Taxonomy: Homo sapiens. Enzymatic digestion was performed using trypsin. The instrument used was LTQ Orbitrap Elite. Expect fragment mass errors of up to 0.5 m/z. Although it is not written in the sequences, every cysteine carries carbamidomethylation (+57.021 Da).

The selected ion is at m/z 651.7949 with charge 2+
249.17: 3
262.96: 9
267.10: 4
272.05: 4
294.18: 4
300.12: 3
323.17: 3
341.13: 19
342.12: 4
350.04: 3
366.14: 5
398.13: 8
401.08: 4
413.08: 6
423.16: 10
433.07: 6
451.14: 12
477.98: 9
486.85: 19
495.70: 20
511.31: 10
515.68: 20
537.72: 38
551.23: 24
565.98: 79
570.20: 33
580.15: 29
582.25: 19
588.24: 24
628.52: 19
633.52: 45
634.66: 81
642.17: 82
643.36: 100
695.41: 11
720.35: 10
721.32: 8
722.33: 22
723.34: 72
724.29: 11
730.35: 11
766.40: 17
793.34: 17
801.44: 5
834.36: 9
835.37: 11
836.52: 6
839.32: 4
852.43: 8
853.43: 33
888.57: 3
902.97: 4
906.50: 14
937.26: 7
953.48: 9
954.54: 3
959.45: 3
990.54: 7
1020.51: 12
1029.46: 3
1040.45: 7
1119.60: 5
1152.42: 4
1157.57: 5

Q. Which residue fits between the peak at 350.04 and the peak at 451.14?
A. The gap equals 101.10 and corresponds to threonine (T), which has a residue mass of 101.05.

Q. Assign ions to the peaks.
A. 366.14 (y3 +SQK[Label:2H(4)]) | 723.34 (y6 +PPY) | 852.43 (y7 +E) | 953.48 (y8 +T) | 1040.45 (y9 +S) | 262.96 (b2 +M[Oxidation]D) | 350.04 (b3 +S) | 451.14 (b4 +T) | 580.15 (b5 +E) | 937.26 (b8 +PPY) | 1152.42 (b10 +SQ) | 511.31 (y4-H2O) | 834.36 (y7-H2O) | 835.37 (y7-NH3) | 433.07 (b4-H2O) | 423.16 (a4) | 724.29 (y6+i) | 836.52 (y7-NH3+i) | 954.54 (y8+i)

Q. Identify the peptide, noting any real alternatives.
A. M[Oxidation]DSTEPPYSQK[Label:2H(4)], 99%

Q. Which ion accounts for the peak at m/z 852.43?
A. The annotation at m/z 852.43 is y7, which stands for the last 7 residues (EPPYSQK), charge 1+.

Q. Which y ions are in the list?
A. y3, y6, y7, y8 and y9.

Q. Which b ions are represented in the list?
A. b2, b3, b4, b5, b8 and b10.

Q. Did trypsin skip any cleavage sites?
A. Count: 0.